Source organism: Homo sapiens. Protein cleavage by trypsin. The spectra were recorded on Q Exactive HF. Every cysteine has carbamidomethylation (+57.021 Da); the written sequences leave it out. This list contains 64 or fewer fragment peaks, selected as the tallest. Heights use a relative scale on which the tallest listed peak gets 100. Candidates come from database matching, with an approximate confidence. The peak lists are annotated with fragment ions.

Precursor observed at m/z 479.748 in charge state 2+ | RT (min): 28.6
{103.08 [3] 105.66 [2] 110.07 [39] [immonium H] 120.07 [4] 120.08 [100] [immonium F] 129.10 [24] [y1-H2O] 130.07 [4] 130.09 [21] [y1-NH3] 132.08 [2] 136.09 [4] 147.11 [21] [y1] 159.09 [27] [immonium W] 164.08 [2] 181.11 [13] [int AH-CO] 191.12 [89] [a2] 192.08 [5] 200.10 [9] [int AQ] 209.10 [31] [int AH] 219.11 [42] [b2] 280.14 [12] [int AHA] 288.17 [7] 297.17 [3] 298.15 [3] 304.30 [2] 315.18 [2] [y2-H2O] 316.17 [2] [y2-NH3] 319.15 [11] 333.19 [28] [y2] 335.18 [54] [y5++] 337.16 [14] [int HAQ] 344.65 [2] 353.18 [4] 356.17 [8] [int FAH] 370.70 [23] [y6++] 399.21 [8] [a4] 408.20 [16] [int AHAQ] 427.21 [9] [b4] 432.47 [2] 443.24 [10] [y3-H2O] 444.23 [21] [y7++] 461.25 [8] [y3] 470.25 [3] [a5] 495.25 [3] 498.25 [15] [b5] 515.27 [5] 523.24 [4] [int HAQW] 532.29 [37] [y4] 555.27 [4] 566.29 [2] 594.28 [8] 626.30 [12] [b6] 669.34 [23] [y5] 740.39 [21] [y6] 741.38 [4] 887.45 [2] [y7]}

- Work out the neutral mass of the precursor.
  Evaluating 2 × (m/z − 1.00728) gives 957.481 Da.

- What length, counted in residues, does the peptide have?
  Number of residues: 8.

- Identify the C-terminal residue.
  Lysine (K)

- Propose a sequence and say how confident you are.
  AFAHAQWK
Estimated probability: 99%

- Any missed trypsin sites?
  The peptide contains none.

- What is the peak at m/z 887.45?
  The signal at m/z 887.45 corresponds to y7, namely the last 7 residues (FAHAQWK), charge 1+.